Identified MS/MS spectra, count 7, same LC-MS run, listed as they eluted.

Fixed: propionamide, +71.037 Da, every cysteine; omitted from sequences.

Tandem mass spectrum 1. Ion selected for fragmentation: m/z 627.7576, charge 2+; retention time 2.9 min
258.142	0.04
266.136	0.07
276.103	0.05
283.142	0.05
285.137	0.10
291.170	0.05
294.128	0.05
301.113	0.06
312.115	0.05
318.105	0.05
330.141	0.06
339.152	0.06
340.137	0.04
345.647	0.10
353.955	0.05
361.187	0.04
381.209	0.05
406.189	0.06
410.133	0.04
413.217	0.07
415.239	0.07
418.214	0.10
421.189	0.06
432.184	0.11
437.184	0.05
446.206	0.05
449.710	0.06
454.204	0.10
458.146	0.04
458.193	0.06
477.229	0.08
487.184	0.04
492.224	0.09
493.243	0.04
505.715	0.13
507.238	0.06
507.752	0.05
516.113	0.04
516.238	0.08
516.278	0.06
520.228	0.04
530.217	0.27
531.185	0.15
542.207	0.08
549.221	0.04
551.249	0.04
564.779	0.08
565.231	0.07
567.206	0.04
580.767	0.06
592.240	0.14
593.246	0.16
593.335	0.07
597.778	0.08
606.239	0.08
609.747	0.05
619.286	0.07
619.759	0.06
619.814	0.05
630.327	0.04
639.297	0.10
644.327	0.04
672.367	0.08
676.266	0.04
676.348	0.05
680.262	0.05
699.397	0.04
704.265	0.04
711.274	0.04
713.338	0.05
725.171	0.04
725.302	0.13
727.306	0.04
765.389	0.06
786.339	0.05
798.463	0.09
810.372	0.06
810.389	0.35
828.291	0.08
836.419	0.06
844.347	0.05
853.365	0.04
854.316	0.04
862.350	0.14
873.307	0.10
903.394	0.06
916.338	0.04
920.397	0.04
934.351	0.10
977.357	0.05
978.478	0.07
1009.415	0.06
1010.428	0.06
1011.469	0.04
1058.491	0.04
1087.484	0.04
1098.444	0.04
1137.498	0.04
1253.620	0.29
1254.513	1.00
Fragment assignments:
- y4, 551.249
- y5, 725.302
- y6, 862.350
- y7, 1009.415
- y8++, 592.240
- b4, 530.217
- b5, 704.265
- b7, 934.351
- y6-H2O, 844.347
- b7-H2O, 916.338
- a5, 676.266
- prec, 1254.513
Sequence: ACFHCETCK
How sure: 90%
Also possible: none close
Theoretical neutral mass: 1253.4991 Da
Bond coverage: 6 of 8
Likely co-fragmented peptide: APNYPTEGNHR (2+, m/z 628.29): b3 283.142, b4 446.206, y7 810.389, y9 1087.484

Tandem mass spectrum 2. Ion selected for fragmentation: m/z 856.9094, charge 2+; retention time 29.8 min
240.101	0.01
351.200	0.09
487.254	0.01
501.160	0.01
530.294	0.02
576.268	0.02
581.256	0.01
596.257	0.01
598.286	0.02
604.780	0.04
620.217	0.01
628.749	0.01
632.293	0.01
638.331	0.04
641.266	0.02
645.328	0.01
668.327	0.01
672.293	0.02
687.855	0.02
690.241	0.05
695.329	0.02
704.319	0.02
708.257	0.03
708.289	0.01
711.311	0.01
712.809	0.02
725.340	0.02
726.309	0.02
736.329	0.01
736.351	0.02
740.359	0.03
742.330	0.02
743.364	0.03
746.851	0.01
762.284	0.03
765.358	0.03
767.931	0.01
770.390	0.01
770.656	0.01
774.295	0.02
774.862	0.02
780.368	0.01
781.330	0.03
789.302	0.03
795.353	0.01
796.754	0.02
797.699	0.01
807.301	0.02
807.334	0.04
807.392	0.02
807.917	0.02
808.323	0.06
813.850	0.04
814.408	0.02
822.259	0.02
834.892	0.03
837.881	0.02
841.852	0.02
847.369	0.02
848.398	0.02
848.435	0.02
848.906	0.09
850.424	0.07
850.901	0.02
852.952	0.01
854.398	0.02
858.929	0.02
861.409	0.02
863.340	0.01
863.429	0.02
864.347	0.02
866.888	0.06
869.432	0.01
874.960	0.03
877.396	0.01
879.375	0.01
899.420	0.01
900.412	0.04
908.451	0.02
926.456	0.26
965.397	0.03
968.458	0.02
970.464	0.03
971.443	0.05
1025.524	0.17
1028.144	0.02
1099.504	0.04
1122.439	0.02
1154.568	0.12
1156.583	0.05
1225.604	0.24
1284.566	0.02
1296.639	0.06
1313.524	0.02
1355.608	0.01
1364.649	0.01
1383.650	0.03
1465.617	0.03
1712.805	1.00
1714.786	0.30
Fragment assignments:
- y3, 351.200
- y5, 638.331
- y7, 899.420
- y8, 970.464
- y11, 1355.608
- y12++, 742.330
- b4, 487.254
- b6, 743.364
- b7, 814.408
- y6-NH3, 795.353
- y10-H2O++, 604.780
- b5-NH3, 598.286
- b13-H2O++, 774.862
- prec-NH3++, 848.398
- prec, 1712.805
Sequence: TKQEQQASCTWFGK
How sure: 90%
Also possible: none close
Theoretical neutral mass: 1711.7988 Da
Bond coverage: 7 of 13

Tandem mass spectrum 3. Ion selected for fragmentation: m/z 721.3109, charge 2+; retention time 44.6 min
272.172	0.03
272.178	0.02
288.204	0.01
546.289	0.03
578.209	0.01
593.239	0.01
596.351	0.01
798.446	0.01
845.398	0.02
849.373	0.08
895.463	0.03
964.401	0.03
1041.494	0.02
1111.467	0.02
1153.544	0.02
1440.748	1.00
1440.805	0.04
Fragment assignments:
- y2, 272.172
- y7, 849.373
- y8, 964.401
- y9, 1111.467
- b5, 593.239
Sequence: VGCFDPYSDDPR
How sure: 90%
Also possible: none close
Theoretical neutral mass: 1440.5980 Da
Bond coverage: 4 of 11

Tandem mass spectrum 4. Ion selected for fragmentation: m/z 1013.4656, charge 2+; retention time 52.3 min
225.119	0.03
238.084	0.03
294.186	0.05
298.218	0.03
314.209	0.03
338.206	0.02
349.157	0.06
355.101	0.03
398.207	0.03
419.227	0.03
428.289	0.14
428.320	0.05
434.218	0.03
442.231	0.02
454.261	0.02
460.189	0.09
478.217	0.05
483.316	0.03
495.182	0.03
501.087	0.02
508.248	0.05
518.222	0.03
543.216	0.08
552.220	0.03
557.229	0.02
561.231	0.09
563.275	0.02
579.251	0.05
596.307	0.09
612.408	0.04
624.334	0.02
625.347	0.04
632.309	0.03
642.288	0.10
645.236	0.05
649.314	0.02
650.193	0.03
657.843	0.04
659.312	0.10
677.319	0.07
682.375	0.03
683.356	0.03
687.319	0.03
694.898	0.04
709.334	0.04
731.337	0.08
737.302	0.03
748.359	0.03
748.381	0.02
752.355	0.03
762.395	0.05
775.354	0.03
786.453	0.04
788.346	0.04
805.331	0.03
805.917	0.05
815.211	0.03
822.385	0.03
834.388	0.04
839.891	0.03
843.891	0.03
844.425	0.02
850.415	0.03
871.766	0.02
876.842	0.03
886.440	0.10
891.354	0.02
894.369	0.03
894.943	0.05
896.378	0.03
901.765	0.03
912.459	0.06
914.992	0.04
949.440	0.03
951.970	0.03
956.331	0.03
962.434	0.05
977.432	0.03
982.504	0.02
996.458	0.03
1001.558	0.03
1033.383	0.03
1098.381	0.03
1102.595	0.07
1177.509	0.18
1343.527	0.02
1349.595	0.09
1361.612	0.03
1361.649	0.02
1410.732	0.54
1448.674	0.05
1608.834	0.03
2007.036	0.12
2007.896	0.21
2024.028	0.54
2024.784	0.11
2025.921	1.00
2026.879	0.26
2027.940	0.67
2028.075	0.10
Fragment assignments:
- y2, 294.186
- y6, 624.334
- y10, 1177.509
- y12, 1349.595
- y13, 1448.674
- y14++, 775.354
- y17++, 949.440
- b3, 349.157
- b6, 677.319
- b7, 748.359
- y4-NH3, 419.227
- y9-H2O, 996.458
- b4-NH3, 460.189
- b5-NH3, 561.231
- b6-H2O, 659.312
- b7-NH3, 731.337
- prec, 2025.921
Sequence: QYGQTVATYESCSTAAFK
How sure: 90%
Also possible: none close
Theoretical neutral mass: 2024.9150 Da
Bond coverage: 9 of 17

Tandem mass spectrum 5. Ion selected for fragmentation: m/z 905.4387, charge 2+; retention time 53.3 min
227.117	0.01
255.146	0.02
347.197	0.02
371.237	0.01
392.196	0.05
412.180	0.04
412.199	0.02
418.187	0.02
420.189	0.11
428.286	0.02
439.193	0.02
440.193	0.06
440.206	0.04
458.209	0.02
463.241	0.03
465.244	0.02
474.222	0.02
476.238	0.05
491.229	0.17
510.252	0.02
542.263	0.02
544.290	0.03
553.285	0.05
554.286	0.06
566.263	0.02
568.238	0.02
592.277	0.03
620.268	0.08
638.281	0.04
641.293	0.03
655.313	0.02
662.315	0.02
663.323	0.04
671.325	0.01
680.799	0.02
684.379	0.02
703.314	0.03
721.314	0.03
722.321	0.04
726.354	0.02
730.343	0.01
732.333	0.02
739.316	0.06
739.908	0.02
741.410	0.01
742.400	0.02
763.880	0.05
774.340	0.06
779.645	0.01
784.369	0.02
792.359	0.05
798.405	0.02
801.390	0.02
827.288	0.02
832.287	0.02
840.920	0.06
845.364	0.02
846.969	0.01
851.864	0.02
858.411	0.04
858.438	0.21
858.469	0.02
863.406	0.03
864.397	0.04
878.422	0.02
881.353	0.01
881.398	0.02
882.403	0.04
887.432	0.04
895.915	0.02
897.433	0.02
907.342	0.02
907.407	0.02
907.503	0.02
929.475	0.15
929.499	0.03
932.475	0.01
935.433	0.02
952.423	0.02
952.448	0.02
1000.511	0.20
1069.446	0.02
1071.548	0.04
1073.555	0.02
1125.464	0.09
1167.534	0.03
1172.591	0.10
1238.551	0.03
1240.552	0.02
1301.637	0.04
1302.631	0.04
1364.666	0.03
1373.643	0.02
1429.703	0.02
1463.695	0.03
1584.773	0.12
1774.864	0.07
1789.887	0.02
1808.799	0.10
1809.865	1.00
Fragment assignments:
- y3, 347.197
- y4, 476.238
- y5, 662.315
- y7, 858.438
- y8, 929.475
- y9, 1000.511
- y10, 1071.548
- y11, 1172.591
- y12, 1301.637
- y14, 1429.703
- y15++, 763.880
- y17++, 840.920
- b7, 638.281
- b8, 739.316
- b10, 881.398
- b11, 952.448
- b15, 1463.695
- b5-H2O, 420.189
- b6-H2O, 491.229
- b7-H2O, 620.268
- b8-H2O, 721.314
- b9-H2O, 792.359
- b10-H2O, 863.406
- prec, 1809.865
- int. PVWEE, 641.293
- y12 M+1, 1302.631
Sequence: EPGPGAETAAAPVWEEAK
How sure: 99%
Also possible: none close
Theoretical neutral mass: 1808.8581 Da
Bond coverage: 12 of 17

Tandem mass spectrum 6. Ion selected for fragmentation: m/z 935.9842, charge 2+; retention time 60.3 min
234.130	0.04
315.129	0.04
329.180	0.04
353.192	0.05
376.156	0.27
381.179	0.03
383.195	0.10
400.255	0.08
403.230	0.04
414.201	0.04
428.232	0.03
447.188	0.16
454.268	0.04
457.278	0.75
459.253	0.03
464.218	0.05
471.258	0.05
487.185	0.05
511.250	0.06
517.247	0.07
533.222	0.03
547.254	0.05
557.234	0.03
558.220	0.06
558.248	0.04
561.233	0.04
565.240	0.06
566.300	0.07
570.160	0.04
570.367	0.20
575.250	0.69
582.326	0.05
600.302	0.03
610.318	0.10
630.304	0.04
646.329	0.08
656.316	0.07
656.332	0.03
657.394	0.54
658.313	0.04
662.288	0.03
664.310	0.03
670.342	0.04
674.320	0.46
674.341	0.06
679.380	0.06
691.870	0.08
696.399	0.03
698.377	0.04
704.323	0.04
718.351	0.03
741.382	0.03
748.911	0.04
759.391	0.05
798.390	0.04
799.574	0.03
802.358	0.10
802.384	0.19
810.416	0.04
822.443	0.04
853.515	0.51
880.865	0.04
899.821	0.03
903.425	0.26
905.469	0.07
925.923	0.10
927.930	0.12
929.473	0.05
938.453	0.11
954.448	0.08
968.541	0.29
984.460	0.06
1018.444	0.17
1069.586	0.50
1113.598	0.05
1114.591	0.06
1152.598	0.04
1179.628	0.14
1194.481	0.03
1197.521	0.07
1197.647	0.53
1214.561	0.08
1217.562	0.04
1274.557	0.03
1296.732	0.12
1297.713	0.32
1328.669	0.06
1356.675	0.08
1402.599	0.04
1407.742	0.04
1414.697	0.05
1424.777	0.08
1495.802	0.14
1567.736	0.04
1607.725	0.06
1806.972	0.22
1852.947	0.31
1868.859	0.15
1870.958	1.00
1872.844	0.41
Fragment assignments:
- y4, 400.255
- y5, 457.278
- y6, 570.367
- y7, 657.394
- y9, 853.515
- y10, 968.541
- y11, 1069.586
- y12, 1197.647
- y13, 1296.732
- y14, 1424.777
- y15, 1495.802
- b3, 376.156
- b4, 447.188
- b5, 575.250
- b6, 674.320
- b7, 802.384
- b8, 903.425
- b9, 1018.444
- b11, 1214.561
- b13, 1414.697
- y12-H2O, 1179.628
- y14-NH3, 1407.742
- b4-CH4SO, 383.195
- b5-CH4SO, 511.250
- b5-H2O, 557.234
- b5-NH3, 558.220
- b6-CH4SO, 610.318
- b6-H2O, 656.316
- b9-CH4SO, 954.448
- a5, 547.254
- prec, 1870.958
- int. DAQ, 315.129
- int. VQT, 329.180
- int. DAQV, 414.201
- int. PVSIG, 454.268
Sequence: M[Oxidation]LDAQVQTDPVSIGPVGK
How sure: 99%
Also possible: none close
Theoretical neutral mass: 1869.9506 Da
Bond coverage: 11 of 17

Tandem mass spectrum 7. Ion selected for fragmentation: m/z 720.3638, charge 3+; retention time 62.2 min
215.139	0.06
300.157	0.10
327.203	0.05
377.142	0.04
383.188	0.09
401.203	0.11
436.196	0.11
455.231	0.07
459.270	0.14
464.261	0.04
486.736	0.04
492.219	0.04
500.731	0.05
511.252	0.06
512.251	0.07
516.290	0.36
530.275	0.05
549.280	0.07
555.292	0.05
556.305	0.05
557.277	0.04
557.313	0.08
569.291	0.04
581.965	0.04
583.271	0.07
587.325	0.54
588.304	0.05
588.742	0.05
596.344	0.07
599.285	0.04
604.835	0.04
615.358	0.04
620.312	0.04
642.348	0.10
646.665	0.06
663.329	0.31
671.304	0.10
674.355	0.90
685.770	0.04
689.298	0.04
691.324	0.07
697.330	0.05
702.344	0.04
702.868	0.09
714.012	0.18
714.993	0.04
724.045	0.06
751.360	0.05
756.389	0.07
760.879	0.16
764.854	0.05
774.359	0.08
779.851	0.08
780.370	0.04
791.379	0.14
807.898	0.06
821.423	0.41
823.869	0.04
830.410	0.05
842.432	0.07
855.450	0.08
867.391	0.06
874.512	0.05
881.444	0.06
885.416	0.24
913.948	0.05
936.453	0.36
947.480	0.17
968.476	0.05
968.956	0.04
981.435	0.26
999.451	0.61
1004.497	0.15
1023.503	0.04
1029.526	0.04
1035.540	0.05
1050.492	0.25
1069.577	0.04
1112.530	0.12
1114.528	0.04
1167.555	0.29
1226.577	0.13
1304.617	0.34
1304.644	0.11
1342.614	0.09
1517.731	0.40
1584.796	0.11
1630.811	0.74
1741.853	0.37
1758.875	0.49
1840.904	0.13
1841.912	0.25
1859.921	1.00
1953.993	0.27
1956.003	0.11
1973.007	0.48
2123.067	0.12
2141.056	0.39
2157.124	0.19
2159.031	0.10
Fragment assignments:
- y3, 436.196
- y4, 549.280
- y5, 663.329
- y6, 791.379
- y8, 947.480
- y9, 1004.497
- y10, 1167.555
- y11, 1304.617
- y12++, 702.344
- y13, 1517.731
- y14, 1630.811
- y15, 1758.875
- y16, 1859.921
- y17, 1973.007
- b3, 300.157
- b4, 401.203
- b6, 642.348
- b7, 756.389
- b8, 855.450
- y6-NH3, 774.359
- y15-NH3, 1741.853
- y16-H2O, 1841.912
- y17-NH3, 1956.003
- b4-H2O, 383.188
- b5-H2O, 511.252
- b10-H2O++, 569.291
- int. LT, 215.139
- int. INV, 327.203
- int. INVH, 464.261
Sequence: DALTQINVHYGGVQNLCSR
How sure: 99%
Also possible: none close
Theoretical neutral mass: 2158.0589 Da
Bond coverage: 14 of 18

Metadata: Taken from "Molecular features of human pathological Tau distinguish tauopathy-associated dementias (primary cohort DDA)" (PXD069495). The sample analysed here came from Homo sapiens. Sample conditions: material: cerebral cortex; clinical group: Alzheimer disease; extract: sarkosyl-insoluble fraction. Peptides were generated by digestion with trypsin. The data come from timsTOF Pro.